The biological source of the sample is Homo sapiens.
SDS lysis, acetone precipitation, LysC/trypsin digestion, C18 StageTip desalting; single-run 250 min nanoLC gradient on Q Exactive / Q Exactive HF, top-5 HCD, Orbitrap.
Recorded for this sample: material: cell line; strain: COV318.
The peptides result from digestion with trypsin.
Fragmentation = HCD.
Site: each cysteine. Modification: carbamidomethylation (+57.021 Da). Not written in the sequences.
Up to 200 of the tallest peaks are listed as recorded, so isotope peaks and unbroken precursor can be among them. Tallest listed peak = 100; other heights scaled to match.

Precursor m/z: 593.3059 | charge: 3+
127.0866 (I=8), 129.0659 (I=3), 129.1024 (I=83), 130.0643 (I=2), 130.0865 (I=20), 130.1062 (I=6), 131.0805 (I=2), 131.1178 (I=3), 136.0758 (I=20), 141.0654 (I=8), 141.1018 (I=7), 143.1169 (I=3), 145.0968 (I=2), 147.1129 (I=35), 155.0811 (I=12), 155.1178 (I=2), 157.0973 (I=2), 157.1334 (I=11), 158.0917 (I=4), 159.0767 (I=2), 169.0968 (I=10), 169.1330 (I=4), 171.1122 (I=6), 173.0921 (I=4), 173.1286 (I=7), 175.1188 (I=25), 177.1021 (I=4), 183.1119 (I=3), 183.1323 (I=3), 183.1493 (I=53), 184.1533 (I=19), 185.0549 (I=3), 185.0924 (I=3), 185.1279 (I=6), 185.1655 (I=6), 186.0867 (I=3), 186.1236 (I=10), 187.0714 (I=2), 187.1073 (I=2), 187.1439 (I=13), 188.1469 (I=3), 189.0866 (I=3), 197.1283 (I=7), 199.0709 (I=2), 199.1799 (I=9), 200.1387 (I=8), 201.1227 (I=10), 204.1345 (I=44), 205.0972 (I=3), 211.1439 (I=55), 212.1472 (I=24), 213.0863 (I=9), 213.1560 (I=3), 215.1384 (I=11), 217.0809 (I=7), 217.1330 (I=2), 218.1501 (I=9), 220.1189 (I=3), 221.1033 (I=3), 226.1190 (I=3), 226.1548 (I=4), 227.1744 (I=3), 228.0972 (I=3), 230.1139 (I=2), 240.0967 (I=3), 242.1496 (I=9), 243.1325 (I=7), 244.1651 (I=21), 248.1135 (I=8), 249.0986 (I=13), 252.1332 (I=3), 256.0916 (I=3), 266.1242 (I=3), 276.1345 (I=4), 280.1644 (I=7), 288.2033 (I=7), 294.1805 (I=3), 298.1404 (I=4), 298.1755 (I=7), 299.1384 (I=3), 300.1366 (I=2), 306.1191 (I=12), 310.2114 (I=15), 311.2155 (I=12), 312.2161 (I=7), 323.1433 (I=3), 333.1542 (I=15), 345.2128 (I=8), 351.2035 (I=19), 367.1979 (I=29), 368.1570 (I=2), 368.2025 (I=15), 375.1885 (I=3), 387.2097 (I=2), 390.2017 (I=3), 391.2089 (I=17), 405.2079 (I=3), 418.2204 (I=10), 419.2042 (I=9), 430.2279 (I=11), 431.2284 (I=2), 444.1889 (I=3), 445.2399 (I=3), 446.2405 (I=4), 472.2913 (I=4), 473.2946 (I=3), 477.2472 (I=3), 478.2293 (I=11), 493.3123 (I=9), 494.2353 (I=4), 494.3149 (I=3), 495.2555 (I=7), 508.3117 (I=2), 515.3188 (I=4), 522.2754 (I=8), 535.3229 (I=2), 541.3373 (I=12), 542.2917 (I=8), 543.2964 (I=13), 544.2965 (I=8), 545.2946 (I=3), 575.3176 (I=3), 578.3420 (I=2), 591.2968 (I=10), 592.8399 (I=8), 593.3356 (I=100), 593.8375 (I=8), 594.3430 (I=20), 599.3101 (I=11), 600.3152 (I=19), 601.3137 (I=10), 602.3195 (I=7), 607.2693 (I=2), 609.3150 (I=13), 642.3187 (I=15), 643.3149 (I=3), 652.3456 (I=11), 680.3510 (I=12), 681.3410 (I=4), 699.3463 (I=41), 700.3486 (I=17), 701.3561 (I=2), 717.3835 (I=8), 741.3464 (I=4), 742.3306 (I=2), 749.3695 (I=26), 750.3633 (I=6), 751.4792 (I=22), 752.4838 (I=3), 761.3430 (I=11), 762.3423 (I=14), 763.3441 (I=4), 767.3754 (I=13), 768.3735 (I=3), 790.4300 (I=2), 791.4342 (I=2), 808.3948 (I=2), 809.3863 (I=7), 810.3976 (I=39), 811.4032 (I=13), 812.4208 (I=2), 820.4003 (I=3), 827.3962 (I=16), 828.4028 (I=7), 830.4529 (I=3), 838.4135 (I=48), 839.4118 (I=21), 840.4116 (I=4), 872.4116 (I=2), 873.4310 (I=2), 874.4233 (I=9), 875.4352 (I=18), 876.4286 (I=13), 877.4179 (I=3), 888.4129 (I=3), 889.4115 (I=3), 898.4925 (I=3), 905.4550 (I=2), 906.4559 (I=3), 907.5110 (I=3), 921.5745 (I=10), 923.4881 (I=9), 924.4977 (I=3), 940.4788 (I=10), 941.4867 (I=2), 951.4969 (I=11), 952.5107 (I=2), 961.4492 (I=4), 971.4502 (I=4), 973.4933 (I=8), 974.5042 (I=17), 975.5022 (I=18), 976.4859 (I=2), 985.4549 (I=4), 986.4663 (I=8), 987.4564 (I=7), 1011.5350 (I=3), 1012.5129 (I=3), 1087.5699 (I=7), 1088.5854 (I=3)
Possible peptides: {"RGPGPGSASALQGFQYGK": "99%"}
Modifications: none
Formula: C78H120N24O24
Monoisotopic mass: 1776.8907 Da
Precursor mass error: +2.9 ppm
Backbone bonds with an ion: 12 of 17
Protein: Protein Shroom3 (SHROOM3, Q8TF72)
Protein positions: 759-776
Protein's organism: Homo sapiens
Measured neutral mass: 1776.896 Da
Residues whose order the peaks leave open: R1-G6
Peak annotations:
129.1024: y1-H2O
838.4135: b10
204.1345: y2
699.3463: y6
147.1129: y1
367.1979: y3
749.3695: b9-H2O
839.4118: b10 isotope
130.0865: y1-NH3
136.0758: Imm-Y
700.3486: y6 isotope
827.3962: y7
368.2025: y3 isotope
333.1542: internal-QGF
642.3187: y5
609.3150: b7
767.3754: b9
680.3510: b8
951.4969: b11
478.2293: y4-NH3
186.1236: y2-H2O
591.2968: b7-H2O
940.4788: y8
522.2754: b6
828.4028: y7 isotope
495.2555: y4
750.3633: b9-NH3
130.1062: y1-H2O isotope
446.2405: internal-LQGF
840.4116: b10 2nd isotope
768.3735: b9 isotope
252.1332: internal-PGP
1011.5350: y9
477.2472: y4-H2O
820.4003: b10-H2O
375.1885: b9-H2O++
701.3561: y6 2nd isotope
230.1139: internal-ASA
941.4867: y8 isotope
187.1073: y2-NH3